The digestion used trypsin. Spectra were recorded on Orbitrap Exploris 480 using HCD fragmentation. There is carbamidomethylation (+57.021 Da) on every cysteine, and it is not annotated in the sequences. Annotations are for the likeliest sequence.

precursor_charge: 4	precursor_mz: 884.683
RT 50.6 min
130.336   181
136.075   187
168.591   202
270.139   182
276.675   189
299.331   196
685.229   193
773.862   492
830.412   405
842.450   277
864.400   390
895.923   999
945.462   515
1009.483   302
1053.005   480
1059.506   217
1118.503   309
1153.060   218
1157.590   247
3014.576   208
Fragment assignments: Y immonium 136.075, y13²⁺ 773.862, y14²⁺ 830.412, y15²⁺ 895.923, y16²⁺ 945.462, y17²⁺ 1009.483, y18²⁺ 1053.005, b10 1118.503, y20²⁺ 1153.060
Hits: {"DLLGHCTTYGLSISQVMLTNESAWRPEAETR": "fairly high, 90%"}
Bonds covered: 8 of 30
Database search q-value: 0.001
Precursor neutral mass: 3534.703 Da
Stretches of unproven order: D1-G10, S12-I13, T19-R31